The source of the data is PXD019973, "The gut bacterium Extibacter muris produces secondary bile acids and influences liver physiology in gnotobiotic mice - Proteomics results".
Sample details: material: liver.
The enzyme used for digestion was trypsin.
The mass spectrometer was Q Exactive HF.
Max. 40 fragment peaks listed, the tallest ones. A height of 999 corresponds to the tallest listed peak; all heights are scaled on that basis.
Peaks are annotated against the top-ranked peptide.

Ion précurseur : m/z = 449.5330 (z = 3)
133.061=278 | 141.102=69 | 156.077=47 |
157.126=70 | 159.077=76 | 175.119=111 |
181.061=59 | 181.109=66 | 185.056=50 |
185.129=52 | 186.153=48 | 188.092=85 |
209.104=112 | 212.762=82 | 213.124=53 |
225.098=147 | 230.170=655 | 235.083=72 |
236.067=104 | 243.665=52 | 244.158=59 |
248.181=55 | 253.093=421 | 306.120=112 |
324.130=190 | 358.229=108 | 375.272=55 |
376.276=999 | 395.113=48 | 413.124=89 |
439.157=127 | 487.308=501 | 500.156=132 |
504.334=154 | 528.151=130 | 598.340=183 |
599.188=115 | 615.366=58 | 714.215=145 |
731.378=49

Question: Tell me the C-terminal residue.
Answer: K, that is, lysine.

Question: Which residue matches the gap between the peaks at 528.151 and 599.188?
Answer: It works out to 71.037, which fits alanine (A) (residue mass 71.037).

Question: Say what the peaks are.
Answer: 376.276 is y1, 504.334 is y2, 528.151 is b4, 599.188 is b5, 714.215 is b6, 487.308 is y2-17, 244.158 is y2-17^2, 615.366 is y3-18, 731.378 is y4-17, 413.124 is b7-18^2, 500.156 is a4, 324.130 is int DHA, 439.157 is int DHAD, 230.170 is cleaved tag

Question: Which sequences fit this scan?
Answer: DC[+57.0215]DHADEQK[+229.1629] (0.95)

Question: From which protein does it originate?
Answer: CCHC-type zinc finger nucleic acid binding protein (Cnbp, P53996), residues 111 to 119.